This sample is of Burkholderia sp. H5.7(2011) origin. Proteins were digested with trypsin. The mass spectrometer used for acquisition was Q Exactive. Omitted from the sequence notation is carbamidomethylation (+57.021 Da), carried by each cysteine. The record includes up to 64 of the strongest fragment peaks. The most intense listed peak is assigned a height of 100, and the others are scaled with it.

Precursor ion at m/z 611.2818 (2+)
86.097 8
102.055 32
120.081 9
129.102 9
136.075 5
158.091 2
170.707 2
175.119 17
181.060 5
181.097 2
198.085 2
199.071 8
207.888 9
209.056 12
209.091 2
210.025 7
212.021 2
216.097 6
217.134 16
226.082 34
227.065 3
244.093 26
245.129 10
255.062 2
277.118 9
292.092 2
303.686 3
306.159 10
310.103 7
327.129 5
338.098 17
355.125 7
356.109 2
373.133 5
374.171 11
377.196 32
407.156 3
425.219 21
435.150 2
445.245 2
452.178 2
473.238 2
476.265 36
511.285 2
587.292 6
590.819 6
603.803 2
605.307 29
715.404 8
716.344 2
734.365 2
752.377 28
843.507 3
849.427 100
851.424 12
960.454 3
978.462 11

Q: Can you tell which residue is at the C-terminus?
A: Arginine (R)

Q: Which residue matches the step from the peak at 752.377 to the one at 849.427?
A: The match is proline (P): gap 97.050, residue mass 97.053.

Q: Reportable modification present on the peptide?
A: Negative.

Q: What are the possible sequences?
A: ENEPFEVAMR
Chance of being right: 0.99

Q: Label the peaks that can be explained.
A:
m/z 849.427: y7
m/z 476.265: y4
m/z 226.082: b2-H2O
m/z 377.196: y3
m/z 102.055: a1
m/z 605.307: y5
m/z 752.377: y6
m/z 244.093: b2
m/z 425.219: y7++
m/z 175.119: y1
m/z 217.134: PF-CO internal
m/z 374.171: EPF internal
m/z 978.462: y8
m/z 245.129: PF internal
m/z 306.159: y2
m/z 277.118: FE internal
m/z 120.081: imm(F)
m/z 355.125: b3-H2O
m/z 216.097: a2
m/z 587.292: y5-H2O
m/z 373.133: b3
m/z 227.065: b2-NH3
m/z 960.454: y8-H2O
m/z 356.109: b3-NH3
m/z 473.238: PFEV internal
m/z 158.091: y1-NH3
m/z 734.365: y6-H2O
m/z 452.178: b4-H2O

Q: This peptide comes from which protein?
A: Small ribosomal subunit protein bS21 (rpsU, A0A0J5WH80, Burkholderia cepacia), residues 8 to 17; the same sequence is also encoded elsewhere (other genes: 1).

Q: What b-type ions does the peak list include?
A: b2 and b3.

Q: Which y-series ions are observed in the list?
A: y1, y2, y3, y4, y5, y6, y7 and y8.